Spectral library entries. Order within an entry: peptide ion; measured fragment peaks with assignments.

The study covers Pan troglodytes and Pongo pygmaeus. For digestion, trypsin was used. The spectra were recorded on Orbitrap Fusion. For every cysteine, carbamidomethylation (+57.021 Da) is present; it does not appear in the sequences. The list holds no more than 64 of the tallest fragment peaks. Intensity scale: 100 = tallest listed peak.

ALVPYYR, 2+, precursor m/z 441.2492
120.083	2	?
157.137	11	a2
169.087	2	?
175.124	2	?
185.128	33	b2
185.138	8	?
284.194	3	b3
349.200	2	?
387.821	2	?
395.166	2	?
417.253	4	?
482.201	2	?
501.241	5	y3
580.299	2	?
581.255	2	?
598.297	12	y4
598.301	100	?
598.333	4	?
599.282	7	?
599.322	6	?
660.364	2	?
697.348	4	?
697.373	13	y5
743.353	1	?
810.476	1	?
811.458	2	?
Estimated confidence: 0.95

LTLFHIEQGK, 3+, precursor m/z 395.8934
110.070	2	immonium H
120.080	4	immonium F
129.104	3	y1-H2O
136.077	2	?
142.123	5	?
152.109	3	?
187.145	41	a2
197.132	1	b2-H2O
204.138	3	y2
215.142	19	b2
215.149	2	?
219.150	4	?
233.163	3	?
247.150	2	?
261.163	2	int LF
285.136	3	int FH
315.159	2	?
332.190	2	y3
332.197	3	?
356.193	11	y6++
356.214	2	?
389.889	2	p-H2O+++
398.225	8	?
399.222	2	?
419.243	3	?
443.225	3	y4-H2O
461.241	2	y4
461.249	3	?
462.241	3	?
471.280	1	?
477.256	1	y8-H2O++
499.278	2	?
518.307	6	?
536.801	37	y9++
536.807	13	?
574.304	2	?
574.315	4	y5
574.327	8	?
612.360	4	b5
640.349	2	?
665.371	3	?
711.376	16	y6
711.399	5	?
711.405	8	?
711.409	5	?
712.370	2	?
791.409	2	?
791.474	2	?
825.428	1	?
858.435	7	?
858.453	34	y7
858.459	15	?
858.480	2	?
869.443	3	?
926.478	2	?
971.496	6	?
971.508	8	?
971.535	60	y8
1054.597	3	?
1072.555	19	?
1072.574	100	y9
1082.543	2	?
1082.563	9	?
1082.582	4	?
Estimated confidence: 0.99

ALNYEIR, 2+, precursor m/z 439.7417
157.135	65	a2
158.092	1	y1-NH3
175.120	3	y1
185.130	16	b2
199.071	1	?
228.138	2	int LN
250.122	3	?
253.128	2	?
288.208	6	y2
288.230	1	?
299.173	2	b3
348.700	2	?
385.813	5	?
399.232	1	y3-H2O
400.229	2	y3-NH3
404.228	2	y6++
417.237	5	?
417.252	4	y3
417.269	2	?
491.243	1	?
542.782	2	?
580.289	3	?
580.317	24	y4
584.328	2	?
622.256	2	?
627.337	3	?
677.325	15	y5-NH3
677.341	3	?
694.321	3	?
694.354	100	y5
694.360	3	?
694.370	24	?
705.317	2	?
706.318	2	?
765.409	6	?
790.407	3	y6-NH3
807.432	3	y6
818.413	7	?
Estimated confidence: 0.99